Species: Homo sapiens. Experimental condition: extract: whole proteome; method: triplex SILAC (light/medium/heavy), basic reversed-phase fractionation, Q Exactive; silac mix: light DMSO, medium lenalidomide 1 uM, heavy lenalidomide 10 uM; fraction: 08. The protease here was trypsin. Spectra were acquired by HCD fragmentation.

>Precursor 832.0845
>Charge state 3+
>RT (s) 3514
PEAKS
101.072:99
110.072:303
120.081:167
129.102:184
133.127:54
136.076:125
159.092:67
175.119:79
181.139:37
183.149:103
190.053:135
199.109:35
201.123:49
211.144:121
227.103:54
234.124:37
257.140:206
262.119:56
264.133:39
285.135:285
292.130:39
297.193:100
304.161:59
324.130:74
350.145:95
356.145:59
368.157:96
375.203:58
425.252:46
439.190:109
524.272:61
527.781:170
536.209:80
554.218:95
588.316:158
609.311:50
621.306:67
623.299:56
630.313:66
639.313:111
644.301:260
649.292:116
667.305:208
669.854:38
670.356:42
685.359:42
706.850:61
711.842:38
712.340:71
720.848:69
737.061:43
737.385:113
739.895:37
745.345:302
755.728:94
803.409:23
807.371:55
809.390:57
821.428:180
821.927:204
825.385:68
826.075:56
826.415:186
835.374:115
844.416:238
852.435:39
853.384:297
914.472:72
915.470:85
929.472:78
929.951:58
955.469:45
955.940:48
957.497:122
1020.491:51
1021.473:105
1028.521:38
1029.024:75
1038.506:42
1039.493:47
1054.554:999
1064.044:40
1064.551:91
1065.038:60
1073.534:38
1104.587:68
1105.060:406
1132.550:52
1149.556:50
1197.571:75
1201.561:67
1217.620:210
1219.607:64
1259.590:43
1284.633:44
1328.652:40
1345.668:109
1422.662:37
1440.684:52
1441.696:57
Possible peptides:
#1 ETHADLWPAKQYPLVTPNEER (99%)
Modified residues: none; Monoisotopic mass: 2493.2288 Da; Share of listed intensity explained: 68%; Bonds covered: 15 of 20; Protein's organism: Homo sapiens; Observed mass: 2493.232 Da; Order not shown by the fragments: E1-H3, P8-A9, P17-E19
Ion assignments: immonium Q 101.072; immonium H 110.072; immonium Y 136.076; immonium W 159.092; y1 175.119; int(PL-CO) 183.149; int(TP) 199.109; int(VT) 201.123; int(PL) 211.144; int(QY-CO) 264.133; int(QY) 292.130; int(PAK) 297.193; y2 304.161; int(HAD) 324.130; b3-H2O 350.145; b3 368.157; int(PAKQ) 425.252; b4 439.190; y9(2+) 527.781; b5-H2O 536.209; b5 554.218; int(PAKQY) 588.316; y10(2+) 609.311; b11-H2O(2+) 630.313; b11(2+) 639.313; y5 644.301; b6-H2O 649.292; b6 667.305; b12-H2O(2+) 711.842; b12-NH3(2+) 712.340; b12(2+) 720.848; y12(2+) 737.385; y6 745.345; y14(2+) 821.428; y14(2+) M+1 821.927; a7 825.385; precursor-H2O(3+) 826.075; precursor-NH3(3+) 826.415; b7-H2O 835.374; y7 844.416; b7 853.384; y15(2+) 914.472; y8 957.497; b9 1021.473; y17(2+) 1028.521; y17(2+) M+1 1029.024; y9 1054.554; y18(2+) 1064.044; y18(2+) M+1 1064.551; b10-NH3 1132.550; b10 1149.556; y10 1217.620; y11-NH3 1328.652; y11 1345.668; b12-H2O 1422.662; b12 1440.684; b12 M+1 1441.696